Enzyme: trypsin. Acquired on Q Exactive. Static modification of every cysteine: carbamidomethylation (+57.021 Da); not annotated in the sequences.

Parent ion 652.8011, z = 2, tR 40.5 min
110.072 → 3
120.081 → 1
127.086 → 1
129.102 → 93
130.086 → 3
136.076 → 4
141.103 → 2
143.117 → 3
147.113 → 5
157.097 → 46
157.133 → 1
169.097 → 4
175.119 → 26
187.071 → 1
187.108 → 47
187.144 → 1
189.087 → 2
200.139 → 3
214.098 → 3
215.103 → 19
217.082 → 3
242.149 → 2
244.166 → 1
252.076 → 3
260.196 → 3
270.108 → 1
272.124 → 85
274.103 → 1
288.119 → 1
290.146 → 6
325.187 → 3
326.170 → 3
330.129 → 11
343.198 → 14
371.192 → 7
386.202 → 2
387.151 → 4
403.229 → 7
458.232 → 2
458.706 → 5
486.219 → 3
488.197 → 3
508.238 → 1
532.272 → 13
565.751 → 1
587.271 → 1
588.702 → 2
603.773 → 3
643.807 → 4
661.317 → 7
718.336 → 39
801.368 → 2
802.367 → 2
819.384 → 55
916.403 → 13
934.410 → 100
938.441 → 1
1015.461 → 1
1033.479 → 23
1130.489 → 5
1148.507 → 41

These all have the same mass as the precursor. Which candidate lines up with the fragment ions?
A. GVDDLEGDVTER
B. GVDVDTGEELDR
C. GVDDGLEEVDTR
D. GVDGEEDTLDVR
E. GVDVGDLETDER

The answer is B. The number of matched b and y ions is 7 for A, 17 for B, 7 for C, 7 for D and 8 for E.

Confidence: 99%
Marked peaks: {"a2": 129.102, "b2": 157.097, "y1": 175.119, "int. GE": 187.071, "int. VD-CO": 187.108, "int. DT-CO": 189.087, "int. VD": 215.103, "int. DT": 217.082, "int. TGE-H2O": 270.108, "b3": 272.124, "int. DTG": 274.103, "int. TGE": 288.119, "y2": 290.146, "int. DVD": 330.129, "a4": 343.198, "b4": 371.192, "y3-NH3": 386.202, "y3": 403.229, "y8-H2O++": 458.706, "b5": 486.219, "y9-H2O++": 508.238, "y4": 532.272, "y10-H2O++": 565.751, "b6": 587.271, "y5": 661.317, "y6": 718.336, "y7-H2O": 801.368, "y7": 819.384, "y8-H2O": 916.403, "y8": 934.410, "b10": 1015.461, "y9": 1033.479, "b11": 1130.489, "y10": 1148.507}